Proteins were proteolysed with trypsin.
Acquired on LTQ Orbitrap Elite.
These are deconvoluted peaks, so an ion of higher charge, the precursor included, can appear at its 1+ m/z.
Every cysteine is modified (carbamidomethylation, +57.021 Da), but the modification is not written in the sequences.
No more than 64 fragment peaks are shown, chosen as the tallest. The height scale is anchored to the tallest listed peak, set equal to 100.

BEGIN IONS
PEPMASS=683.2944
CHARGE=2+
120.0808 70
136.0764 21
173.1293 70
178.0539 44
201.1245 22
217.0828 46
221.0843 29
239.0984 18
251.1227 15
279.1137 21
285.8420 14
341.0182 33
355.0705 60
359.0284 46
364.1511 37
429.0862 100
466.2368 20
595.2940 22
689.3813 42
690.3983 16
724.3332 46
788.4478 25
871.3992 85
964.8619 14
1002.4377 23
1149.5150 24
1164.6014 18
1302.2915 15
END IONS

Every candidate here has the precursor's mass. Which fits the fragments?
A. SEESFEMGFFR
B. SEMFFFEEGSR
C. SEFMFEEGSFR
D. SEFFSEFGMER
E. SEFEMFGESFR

Select C (SEFMFEEGSFR).

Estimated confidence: near certain, 99%
Peak annotations: 871.3992: y_7, 120.0808: immonium F, 724.3332: y_6, 217.0828: b_2, 364.1511: b_3, 1149.5150: y_9, 1002.4377: y_8, 595.2940: y_5, 466.2368: y_4